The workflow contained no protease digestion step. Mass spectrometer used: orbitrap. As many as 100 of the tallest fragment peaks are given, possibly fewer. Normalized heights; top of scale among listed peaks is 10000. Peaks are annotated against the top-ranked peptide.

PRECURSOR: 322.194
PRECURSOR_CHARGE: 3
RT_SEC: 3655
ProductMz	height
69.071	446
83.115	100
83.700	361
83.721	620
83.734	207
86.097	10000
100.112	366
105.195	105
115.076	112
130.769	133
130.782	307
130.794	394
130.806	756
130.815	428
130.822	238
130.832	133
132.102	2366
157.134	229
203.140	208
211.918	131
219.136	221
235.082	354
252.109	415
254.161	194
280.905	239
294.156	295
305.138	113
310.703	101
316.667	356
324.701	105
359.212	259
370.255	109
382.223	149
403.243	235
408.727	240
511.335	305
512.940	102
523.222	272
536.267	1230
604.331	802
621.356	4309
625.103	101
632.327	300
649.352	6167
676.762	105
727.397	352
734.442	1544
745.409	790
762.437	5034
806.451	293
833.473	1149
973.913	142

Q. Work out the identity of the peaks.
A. 86.097 is immonium L/I; 649.352 is b(6); 762.437 is b(7); 621.356 is a(6); 132.102 is y(1); 734.442 is a(7); 536.267 is b(5); 833.473 is b(8); 745.409 is b(7)-NH3; 252.109 is b(2); 316.667 is b(6)-NH3++; 235.082 is b(2)-NH3; 632.327 is b(6)-NH3; 408.727 is b(8)-NH3++; 203.140 is y(2); 305.138 is b(3)-H2O

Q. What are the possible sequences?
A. NHARGILAI (99%)

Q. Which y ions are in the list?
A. y1 and y2.

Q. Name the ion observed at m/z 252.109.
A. m/z 252.109, ion b(2), the first 2 residues (NH), charge 1+.

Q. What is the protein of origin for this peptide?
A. Protein transport protein Sec31A (SEC31A, O94979), residues 258 to 266.

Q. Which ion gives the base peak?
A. The ion observed at m/z 86.097 is immonium L/I. It represents the immonium ion of leucine or isoleucine.